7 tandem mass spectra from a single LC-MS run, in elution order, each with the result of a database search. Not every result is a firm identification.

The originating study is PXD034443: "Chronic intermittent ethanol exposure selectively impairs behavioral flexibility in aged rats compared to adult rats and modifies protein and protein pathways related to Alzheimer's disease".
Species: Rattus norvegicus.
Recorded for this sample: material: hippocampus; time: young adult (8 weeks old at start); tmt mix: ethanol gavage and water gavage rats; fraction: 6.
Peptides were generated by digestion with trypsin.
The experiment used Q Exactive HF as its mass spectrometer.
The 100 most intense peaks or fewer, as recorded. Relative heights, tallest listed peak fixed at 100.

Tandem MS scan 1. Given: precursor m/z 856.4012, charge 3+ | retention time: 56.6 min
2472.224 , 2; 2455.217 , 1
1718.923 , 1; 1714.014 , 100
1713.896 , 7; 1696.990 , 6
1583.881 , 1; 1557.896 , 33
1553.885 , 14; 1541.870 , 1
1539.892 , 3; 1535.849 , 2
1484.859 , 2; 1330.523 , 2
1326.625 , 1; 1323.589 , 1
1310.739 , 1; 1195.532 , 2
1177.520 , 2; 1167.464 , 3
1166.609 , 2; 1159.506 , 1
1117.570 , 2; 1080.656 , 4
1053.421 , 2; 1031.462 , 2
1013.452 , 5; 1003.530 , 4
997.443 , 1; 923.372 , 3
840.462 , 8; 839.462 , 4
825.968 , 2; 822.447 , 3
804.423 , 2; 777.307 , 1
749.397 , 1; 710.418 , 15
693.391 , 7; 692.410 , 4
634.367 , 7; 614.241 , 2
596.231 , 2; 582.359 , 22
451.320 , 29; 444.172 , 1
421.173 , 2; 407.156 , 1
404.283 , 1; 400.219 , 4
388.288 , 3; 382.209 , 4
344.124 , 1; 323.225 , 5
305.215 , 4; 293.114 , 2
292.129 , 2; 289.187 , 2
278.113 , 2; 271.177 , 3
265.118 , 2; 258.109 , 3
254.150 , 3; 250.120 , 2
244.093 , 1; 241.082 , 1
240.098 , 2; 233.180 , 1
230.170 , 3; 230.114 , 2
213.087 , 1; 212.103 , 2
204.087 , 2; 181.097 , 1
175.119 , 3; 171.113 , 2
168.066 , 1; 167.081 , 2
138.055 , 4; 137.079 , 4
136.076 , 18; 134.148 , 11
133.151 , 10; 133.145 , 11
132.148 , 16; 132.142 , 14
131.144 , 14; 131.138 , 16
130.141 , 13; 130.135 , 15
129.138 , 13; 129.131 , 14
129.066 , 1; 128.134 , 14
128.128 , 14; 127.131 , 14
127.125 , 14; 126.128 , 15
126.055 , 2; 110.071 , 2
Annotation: 451.320 -> y(1) +K[TMTpro]; 582.359 -> y(2) +M; 710.418 -> y(3) +Q; 839.462 -> y(4) +E; 171.113 -> b(2) +LG; 400.219 -> b(4) +TQ; 1031.462 -> b(11); 692.410 -> y(3)-H2O; 693.391 -> y(3)-NH3; 254.150 -> b(3)-H2O; 382.209 -> b(4)-H2O; 1013.452 -> b(11)-H2O; 407.156 -> int ENY; 421.173 -> int YQE; 444.172 -> int PDSGS; 136.076 -> immonium Y; 305.215 -> whole tag; 126.128 -> reporter; 127.125 -> reporter; 127.131 -> reporter; 128.128 -> reporter; 128.134 -> reporter; 129.131 -> reporter; 129.138 -> reporter; 130.135 -> reporter; 130.141 -> reporter; 131.138 -> reporter; 131.144 -> reporter; 132.142 -> reporter; 132.148 -> reporter; 133.145 -> reporter; 133.151 -> reporter; 134.148 -> reporter; 137.079 -> immonium Y iso1
ID: LGTQPDSGSSTYQENYEQMK[TMTpro] 90%
Mods: a TMTpro tag on K20; Protein: Methylcrotonoyl-CoA carboxylase beta chain, mitochondrial (Mccc2, Q5XIT9); Location: 31-50; Observed mass: 2566.182 Da

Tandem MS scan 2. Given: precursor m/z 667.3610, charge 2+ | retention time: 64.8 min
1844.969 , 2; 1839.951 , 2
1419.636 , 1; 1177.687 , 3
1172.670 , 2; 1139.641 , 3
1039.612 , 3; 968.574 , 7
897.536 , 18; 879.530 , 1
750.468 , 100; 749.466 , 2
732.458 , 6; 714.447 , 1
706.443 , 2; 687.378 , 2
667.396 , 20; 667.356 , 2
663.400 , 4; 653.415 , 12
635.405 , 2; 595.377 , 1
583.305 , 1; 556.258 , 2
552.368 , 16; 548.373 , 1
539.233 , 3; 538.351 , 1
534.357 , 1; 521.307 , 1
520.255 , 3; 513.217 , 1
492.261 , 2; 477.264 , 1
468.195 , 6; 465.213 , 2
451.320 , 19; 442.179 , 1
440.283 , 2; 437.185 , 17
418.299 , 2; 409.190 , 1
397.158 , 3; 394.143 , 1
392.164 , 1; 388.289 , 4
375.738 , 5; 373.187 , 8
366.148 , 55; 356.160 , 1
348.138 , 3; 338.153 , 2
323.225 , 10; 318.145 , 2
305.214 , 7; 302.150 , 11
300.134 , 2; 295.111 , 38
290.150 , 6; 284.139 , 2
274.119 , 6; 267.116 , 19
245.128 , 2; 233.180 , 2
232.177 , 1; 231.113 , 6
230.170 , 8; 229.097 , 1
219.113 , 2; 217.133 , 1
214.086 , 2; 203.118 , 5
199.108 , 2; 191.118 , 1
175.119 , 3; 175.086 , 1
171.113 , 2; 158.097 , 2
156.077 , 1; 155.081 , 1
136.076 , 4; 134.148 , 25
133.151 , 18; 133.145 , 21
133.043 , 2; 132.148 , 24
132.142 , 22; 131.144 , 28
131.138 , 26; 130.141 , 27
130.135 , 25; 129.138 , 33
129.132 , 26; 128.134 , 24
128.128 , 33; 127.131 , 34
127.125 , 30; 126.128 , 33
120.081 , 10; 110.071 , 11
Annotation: 451.320 -> y(1) +K[TMTpro]; 552.368 -> y(2) +T; 653.415 -> y(3) +T; 750.468 -> y(4) +P; 375.738 -> y(4)^2+; 897.536 -> y(5) +F; 968.574 -> y(6) +A; 1039.612 -> y(7) +A; 295.111 -> b(2) +M[Oxidation]F; 366.148 -> b(3) +A; 437.185 -> b(4) +A; 534.357 -> y(2)-H2O; 635.405 -> y(3)-H2O; 732.458 -> y(4)-H2O; 879.530 -> y(5)-H2O; 231.113 -> b(2)-CH4SO; 302.150 -> b(3)-CH4SO; 348.138 -> b(3)-H2O; 373.187 -> b(4)-CH4SO; 520.255 -> b(5)-CH4SO; 267.116 -> a(2); 338.153 -> a(3); 409.190 -> a(4); 667.356 -> prec^2+; 171.113 -> int PT-CO; 191.118 -> int FA-CO; 199.108 -> int PT; 217.133 -> int FP-CO; 219.113 -> int FA; 245.128 -> int FP; 290.150 -> int FAA; 120.081 -> immonium F; 305.214 -> whole tag; 126.128 -> reporter; 127.125 -> reporter; 127.131 -> reporter; 128.128 -> reporter; 128.134 -> reporter; 129.132 -> reporter; 129.138 -> reporter; 130.135 -> reporter; 130.141 -> reporter; 131.138 -> reporter; 131.144 -> reporter; 132.142 -> reporter; 132.148 -> reporter; 133.145 -> reporter; 133.151 -> reporter; 134.148 -> reporter
ID: M[Oxidation]FAAFPTTK[TMTpro] 99%
Mods: oxidation on M1 and a TMTpro tag on K9; Observed mass: 1332.707 Da

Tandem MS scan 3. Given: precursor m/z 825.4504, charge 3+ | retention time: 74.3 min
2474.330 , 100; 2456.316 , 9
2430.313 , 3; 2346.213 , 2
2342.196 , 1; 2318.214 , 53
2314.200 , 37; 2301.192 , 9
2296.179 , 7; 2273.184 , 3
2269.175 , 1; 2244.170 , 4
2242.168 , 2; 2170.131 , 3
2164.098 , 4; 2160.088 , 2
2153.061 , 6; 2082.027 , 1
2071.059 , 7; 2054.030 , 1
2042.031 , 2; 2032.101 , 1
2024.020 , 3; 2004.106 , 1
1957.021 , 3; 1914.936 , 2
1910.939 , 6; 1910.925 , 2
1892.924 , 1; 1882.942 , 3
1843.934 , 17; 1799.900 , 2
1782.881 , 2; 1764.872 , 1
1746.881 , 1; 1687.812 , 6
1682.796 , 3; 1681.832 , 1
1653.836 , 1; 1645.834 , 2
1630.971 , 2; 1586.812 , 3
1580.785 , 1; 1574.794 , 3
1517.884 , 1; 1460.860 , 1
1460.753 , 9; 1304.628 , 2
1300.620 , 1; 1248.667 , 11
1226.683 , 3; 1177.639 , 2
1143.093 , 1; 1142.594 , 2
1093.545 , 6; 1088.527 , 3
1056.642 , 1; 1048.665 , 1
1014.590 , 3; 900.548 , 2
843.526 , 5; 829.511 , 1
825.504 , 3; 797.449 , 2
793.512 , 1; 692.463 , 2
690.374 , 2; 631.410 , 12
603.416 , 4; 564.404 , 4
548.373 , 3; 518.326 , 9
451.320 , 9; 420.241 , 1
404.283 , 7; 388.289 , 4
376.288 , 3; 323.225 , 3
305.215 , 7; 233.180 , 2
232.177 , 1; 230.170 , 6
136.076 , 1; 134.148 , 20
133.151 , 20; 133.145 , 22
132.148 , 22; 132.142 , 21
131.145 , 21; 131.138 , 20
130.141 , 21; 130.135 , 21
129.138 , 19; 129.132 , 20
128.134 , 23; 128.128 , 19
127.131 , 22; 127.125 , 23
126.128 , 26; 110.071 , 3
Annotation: no ion series assigned
ID: not identified
Observed mass: 2473.329 Da

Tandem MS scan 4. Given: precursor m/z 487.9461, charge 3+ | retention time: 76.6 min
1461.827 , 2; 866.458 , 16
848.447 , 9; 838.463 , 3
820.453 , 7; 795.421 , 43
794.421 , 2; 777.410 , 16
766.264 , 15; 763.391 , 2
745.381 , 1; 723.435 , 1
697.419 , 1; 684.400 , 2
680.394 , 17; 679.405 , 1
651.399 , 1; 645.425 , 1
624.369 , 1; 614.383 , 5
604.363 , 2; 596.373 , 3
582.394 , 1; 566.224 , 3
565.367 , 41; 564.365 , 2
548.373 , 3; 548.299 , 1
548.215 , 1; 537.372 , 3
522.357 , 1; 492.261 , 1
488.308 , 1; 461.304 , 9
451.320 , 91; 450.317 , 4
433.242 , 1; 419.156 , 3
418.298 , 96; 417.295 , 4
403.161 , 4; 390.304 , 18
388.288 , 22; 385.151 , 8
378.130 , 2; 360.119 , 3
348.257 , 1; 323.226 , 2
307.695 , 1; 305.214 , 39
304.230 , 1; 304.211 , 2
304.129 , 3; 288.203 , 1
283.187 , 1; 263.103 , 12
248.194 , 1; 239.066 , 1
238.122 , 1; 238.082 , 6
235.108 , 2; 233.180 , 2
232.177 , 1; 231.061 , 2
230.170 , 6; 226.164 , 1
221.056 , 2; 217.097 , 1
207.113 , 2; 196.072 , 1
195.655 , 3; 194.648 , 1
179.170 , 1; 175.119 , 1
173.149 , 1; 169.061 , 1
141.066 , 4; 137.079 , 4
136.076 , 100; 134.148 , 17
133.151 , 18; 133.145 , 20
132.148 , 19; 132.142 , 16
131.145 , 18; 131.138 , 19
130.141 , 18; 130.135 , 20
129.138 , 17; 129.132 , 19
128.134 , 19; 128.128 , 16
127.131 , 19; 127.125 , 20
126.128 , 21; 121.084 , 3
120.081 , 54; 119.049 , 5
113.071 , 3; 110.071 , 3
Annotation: no ion series assigned
ID: no confident match
Observed mass: 1460.816 Da

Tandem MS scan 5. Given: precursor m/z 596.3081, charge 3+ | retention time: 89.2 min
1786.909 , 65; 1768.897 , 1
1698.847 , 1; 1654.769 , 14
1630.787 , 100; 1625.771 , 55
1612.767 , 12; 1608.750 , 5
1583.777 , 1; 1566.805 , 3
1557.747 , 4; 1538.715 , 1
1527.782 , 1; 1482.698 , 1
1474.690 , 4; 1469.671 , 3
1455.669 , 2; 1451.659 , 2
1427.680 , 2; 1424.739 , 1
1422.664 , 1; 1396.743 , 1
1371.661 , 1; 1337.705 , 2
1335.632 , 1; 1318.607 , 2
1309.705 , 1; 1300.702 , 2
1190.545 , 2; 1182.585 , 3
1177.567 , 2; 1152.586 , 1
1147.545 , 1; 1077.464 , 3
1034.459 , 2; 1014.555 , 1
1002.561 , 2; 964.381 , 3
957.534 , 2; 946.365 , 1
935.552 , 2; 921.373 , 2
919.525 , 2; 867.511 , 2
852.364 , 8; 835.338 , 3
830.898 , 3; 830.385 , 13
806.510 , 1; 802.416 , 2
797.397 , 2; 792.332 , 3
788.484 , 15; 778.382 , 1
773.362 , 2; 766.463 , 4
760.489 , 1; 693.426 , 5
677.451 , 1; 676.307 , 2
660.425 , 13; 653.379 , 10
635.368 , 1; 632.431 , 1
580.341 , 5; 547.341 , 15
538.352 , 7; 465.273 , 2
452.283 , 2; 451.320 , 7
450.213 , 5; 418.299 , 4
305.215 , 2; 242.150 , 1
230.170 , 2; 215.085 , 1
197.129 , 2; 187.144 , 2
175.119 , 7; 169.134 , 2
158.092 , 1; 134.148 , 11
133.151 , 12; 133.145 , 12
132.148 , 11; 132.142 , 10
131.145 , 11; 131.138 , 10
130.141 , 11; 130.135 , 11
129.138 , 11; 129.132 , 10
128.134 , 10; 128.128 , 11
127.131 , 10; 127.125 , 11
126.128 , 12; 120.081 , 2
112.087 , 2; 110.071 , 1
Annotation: 175.119 -> y(1) +R; 450.213 -> y(4) +SMG; 676.307 -> y(6) +PE; 773.362 -> y(7) +P; 830.385 -> y(8) +G; 1335.632 -> y(12); 452.283 -> b(1) +[TMTpro]-F; 580.341 -> b(2) +Q; 693.426 -> b(3) +L; 806.510 -> b(4) +L; 957.534 -> b(5) +E[Cation:Na]; 1014.555 -> b(6) +G; 1337.705 -> b(9) +PPE; 1424.739 -> b(10) +S; 158.092 -> y(1)-NH3; 964.381 -> y(9)-NH3; 1077.464 -> y(10)-NH3; 1190.545 -> y(11)-NH3; 1318.607 -> y(12)-NH3; 1309.705 -> a(9); 1396.743 -> a(10); 1786.909 -> prec; 112.087 -> immonium R-NH3; 120.081 -> immonium F; 305.215 -> whole tag; 126.128 -> reporter; 127.125 -> reporter; 127.131 -> reporter; 128.128 -> reporter; 128.134 -> reporter; 129.132 -> reporter; 129.138 -> reporter; 130.135 -> reporter; 130.141 -> reporter; 131.138 -> reporter; 131.145 -> reporter; 132.142 -> reporter; 132.148 -> reporter; 133.145 -> reporter; 133.151 -> reporter; 134.148 -> reporter
ID: [TMTpro]-FQLLEGPPESMGR plus a sodium ion in place of a proton (+21.982 Da), site not determined 90%
Protein: Rab GDP dissociation inhibitor alpha (Gdi1, P50398); Location: 56-68; Observed mass: 1785.902 Da

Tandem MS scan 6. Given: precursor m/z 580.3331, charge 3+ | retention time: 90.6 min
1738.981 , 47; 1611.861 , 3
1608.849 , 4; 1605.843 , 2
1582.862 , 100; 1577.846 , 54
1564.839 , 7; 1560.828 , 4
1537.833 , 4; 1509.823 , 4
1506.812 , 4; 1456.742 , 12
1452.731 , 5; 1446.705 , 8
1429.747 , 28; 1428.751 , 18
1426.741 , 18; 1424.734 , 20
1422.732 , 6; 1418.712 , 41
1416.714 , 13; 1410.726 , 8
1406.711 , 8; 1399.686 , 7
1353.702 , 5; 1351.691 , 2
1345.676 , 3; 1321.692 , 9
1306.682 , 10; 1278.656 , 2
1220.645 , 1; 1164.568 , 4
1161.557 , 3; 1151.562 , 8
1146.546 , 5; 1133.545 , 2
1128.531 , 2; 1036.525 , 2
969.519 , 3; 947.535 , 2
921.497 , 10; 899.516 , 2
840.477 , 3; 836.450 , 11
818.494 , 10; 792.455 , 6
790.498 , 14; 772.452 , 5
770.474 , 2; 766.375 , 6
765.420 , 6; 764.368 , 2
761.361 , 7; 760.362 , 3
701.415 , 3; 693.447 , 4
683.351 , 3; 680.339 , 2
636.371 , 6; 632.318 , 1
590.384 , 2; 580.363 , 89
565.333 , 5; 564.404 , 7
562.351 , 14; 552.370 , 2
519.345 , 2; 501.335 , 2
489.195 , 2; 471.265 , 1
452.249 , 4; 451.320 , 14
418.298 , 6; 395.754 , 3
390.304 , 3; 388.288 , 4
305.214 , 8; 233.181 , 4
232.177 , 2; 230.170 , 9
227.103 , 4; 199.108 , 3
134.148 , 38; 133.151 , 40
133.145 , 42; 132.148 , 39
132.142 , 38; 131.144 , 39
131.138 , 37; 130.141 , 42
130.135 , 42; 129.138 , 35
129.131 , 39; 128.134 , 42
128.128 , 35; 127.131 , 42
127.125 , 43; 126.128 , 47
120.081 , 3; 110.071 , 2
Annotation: 451.320 -> y(1) +K[TMTpro]; 552.370 -> y(2) +T; 770.474 -> y(4) +FA; 921.497 -> y(5) +E[Cation:Na]; 1036.525 -> y(6) +D; 1220.645 -> y(8) +AL; 1321.692 -> y(9) +T; 418.298 -> b(1) +[TMTpro]-I; 519.345 -> b(2) +T; 590.384 -> b(3) +A; 818.494 -> b(5) +LD; 969.519 -> b(6) +E[Cation:Na]; 452.249 -> y(5)-H2O^2+; 501.335 -> b(2)-H2O; 390.304 -> a(1); 790.498 -> a(5); 1738.981 -> prec; 120.081 -> immonium F; 305.214 -> whole tag; 126.128 -> reporter; 127.125 -> reporter; 127.131 -> reporter; 128.128 -> reporter; 128.134 -> reporter; 129.131 -> reporter; 129.138 -> reporter; 130.135 -> reporter; 130.141 -> reporter; 131.138 -> reporter; 131.144 -> reporter; 132.142 -> reporter; 132.148 -> reporter; 133.145 -> reporter; 133.151 -> reporter; 134.148 -> reporter
ID: [TMTpro]-ITALDEFATK[TMTpro] plus a sodium ion in place of a proton (+21.982 Da), site not determined 40%
Observed mass: 1737.977 Da

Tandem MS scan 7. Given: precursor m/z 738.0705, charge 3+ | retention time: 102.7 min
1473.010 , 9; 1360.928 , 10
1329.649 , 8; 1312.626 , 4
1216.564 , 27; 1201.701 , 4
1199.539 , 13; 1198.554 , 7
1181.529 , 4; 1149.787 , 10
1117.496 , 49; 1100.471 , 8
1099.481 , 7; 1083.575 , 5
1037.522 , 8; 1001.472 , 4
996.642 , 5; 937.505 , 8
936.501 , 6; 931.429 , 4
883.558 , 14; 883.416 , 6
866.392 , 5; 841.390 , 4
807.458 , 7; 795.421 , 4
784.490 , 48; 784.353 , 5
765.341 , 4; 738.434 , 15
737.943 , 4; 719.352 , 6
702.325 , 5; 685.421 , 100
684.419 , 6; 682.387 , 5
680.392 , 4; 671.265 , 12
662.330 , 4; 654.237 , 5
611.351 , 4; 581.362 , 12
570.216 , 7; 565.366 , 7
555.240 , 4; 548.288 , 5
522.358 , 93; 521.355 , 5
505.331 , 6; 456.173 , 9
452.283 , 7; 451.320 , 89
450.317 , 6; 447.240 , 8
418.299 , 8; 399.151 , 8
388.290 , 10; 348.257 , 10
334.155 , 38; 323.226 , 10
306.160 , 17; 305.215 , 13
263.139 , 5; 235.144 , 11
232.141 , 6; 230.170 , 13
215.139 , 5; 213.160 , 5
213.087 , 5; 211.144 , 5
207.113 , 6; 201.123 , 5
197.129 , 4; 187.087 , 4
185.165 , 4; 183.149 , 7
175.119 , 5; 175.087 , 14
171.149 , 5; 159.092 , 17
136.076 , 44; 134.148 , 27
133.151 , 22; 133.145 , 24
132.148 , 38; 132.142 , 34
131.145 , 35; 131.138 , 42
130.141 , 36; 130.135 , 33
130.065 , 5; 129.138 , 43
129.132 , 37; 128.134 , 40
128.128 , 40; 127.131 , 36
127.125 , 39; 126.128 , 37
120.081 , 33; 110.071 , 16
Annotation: 451.320 -> y(1) +K[TMTpro]; 522.358 -> y(2) +A; 685.421 -> y(3) +Y; 784.490 -> y(4) +V; 883.558 -> y(5) +V; 996.642 -> y(6) +L; 334.155 -> b(2) +FW; 447.240 -> b(3) +I; 548.288 -> b(4) +T; 662.330 -> b(5) +N; 719.352 -> b(6) +G; 931.429 -> b(8) +PD; 1117.496 -> b(10) +AD; 1216.564 -> b(11) +V; 1329.649 -> b(12) +L; 505.331 -> y(2)-NH3; 702.325 -> b(6)-NH3; 1099.481 -> b(10)-H2O; 1100.471 -> b(10)-NH3; 1198.554 -> b(11)-H2O; 1199.539 -> b(11)-NH3; 1312.626 -> b(12)-NH3; 306.160 -> a(2); 185.165 -> int VL-CO; 197.129 -> int IT-H2O; 213.087 -> int PD; 213.160 -> int VL; 215.139 -> int IT; 235.144 -> int VY-CO; 263.139 -> int VY; 399.151 -> int PDAD; 120.081 -> immonium F; 136.076 -> immonium Y; 159.092 -> immonium W; 305.215 -> whole tag; 126.128 -> reporter; 127.125 -> reporter; 127.131 -> reporter; 128.128 -> reporter; 128.134 -> reporter; 129.132 -> reporter; 129.138 -> reporter; 130.135 -> reporter; 130.141 -> reporter; 131.138 -> reporter; 131.145 -> reporter; 132.142 -> reporter; 132.148 -> reporter; 133.145 -> reporter; 133.151 -> reporter; 134.148 -> reporter
ID: FWITNGPDADVLVVYAK[TMTpro] 98%
Mods: a TMTpro tag on K17; Protein: Isovaleryl-CoA dehydrogenase, mitochondrial (Ivd, P12007); Location: 195-211; Observed mass: 2211.190 Da